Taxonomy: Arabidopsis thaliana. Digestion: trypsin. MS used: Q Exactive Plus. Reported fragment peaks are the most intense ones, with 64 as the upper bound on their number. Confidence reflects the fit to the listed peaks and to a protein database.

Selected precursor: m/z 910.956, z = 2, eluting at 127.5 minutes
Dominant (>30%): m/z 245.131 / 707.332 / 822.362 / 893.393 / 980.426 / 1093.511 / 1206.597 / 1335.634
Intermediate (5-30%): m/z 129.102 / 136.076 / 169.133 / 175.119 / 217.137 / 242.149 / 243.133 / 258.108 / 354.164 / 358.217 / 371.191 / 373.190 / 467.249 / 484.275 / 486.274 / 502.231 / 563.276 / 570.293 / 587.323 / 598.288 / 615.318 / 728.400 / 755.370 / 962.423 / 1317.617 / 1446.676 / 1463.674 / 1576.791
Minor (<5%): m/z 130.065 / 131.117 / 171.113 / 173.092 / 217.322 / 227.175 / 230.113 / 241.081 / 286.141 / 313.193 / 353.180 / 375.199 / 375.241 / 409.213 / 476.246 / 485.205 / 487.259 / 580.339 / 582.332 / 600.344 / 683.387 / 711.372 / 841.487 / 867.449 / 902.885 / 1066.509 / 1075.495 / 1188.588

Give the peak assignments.
175.119 y1 +R, 375.199 y3 +AE, 476.246 y4 +T, 563.276 y5 +S, 707.332 y7 +GS, 822.362 y8 +D, 893.393 y9 +A, 980.426 y10 +S, 1093.511 y11 +L, 1206.597 y12 +L, 1335.634 y13 +E, 1576.791 y15 +LQ, 245.131 b2 +LM, 358.217 b3 +L, 486.274 b4 +Q, 615.318 b5 +E, 728.400 b6 +L, 841.487 b7 +L, 962.423 y10-18, 1075.495 y11-18, 1188.588 y12-18, 1317.617 y13-18, 1446.676 y14-17, 598.288 b5-17, 711.372 b6-17, 217.137 a2, 587.323 a5, 173.092 internal TA, 227.175 internal LL, 230.113 internal QE-28, 242.149 internal LQ, 243.133 internal EL, 258.108 internal QE, 353.180 internal LQE-18, 371.191 internal LQE, 373.190 internal MLQ, 484.275 internal LQEL, 502.231 internal MLQE

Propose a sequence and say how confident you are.
LMLQELLSADGSSTAER, probability 0.99

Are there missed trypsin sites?
No site was missed.